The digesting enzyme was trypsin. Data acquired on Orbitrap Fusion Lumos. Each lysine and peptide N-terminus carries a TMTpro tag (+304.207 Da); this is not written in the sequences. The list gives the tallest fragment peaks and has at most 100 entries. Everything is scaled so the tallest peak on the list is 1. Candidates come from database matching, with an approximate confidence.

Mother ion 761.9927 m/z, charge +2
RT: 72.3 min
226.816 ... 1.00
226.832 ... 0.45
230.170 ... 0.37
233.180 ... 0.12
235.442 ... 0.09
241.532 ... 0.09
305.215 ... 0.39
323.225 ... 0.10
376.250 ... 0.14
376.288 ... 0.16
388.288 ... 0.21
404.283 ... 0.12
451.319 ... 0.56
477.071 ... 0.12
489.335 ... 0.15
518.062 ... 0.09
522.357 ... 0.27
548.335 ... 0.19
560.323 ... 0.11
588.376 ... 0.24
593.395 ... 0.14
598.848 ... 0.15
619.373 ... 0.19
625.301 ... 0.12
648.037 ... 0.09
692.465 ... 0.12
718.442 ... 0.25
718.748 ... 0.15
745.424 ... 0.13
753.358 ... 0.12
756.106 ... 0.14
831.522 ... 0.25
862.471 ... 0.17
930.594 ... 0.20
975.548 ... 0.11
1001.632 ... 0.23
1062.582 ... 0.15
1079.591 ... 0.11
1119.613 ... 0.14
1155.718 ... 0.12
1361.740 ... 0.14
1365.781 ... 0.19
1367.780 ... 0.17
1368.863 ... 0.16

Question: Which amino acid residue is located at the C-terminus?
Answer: Lysine [K].

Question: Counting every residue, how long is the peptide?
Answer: The peptide has 9 residues.

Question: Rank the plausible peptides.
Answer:
  ALQTLVAAK | secure

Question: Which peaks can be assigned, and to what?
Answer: cleaved tag = 305.215; b1 = 376.250; y1 = 451.319; b2 = 489.335; y2 = 522.357; y3 = 593.395; y4 = 692.465; b4 = 718.442; b5 = 831.522; b6 = 930.594; b7 = 1001.632

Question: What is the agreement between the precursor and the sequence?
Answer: The calculated m/z comes out at 761.9943, for an error of -2.0 ppm.

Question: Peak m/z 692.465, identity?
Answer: Peak m/z 692.465 -> y4: the last 4 residues (VAAK), charge 1+.

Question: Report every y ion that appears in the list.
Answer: y1, y2, y3 and y4.